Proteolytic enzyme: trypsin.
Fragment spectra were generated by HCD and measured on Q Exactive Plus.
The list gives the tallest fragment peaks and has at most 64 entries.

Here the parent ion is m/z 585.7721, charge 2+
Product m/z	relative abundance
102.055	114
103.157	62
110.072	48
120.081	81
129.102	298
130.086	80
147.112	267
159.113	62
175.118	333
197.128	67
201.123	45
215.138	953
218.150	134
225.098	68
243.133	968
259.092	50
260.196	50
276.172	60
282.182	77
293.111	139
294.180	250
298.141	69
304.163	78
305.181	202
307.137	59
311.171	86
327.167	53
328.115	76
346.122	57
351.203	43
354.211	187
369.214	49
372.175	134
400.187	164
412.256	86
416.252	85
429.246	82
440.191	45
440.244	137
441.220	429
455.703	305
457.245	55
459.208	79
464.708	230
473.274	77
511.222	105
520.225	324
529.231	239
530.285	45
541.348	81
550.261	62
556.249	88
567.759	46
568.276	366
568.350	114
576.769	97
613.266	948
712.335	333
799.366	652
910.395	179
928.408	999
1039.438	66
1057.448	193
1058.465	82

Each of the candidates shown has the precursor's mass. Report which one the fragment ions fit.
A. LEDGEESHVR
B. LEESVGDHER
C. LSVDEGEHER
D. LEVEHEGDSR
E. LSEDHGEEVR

Answer: B

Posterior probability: 99%
Marked peaks: 102.055: immonium E | 110.072: immonium H | 175.118: y1 | 215.138: a2 | 243.133: b2 | 259.092: internal-EE | 304.163: y2 | 307.137: y5^2 | 328.115: internal-EES-H2O | 346.122: internal-EES | 372.175: b3 | 400.187: y7^2 | 441.220: y3 | 455.703: y8-H2O^2 | 459.208: b4 | 464.708: y8^2 | 520.225: y9-H2O^2 | 529.231: y9^2 | 556.249: y4 | 576.769: precursor-H2O^2 | 613.266: y5 | 712.335: y6 | 799.366: y7 | 910.395: y8-H2O | 928.408: y8 | 1039.438: y9-H2O | 1057.448: y9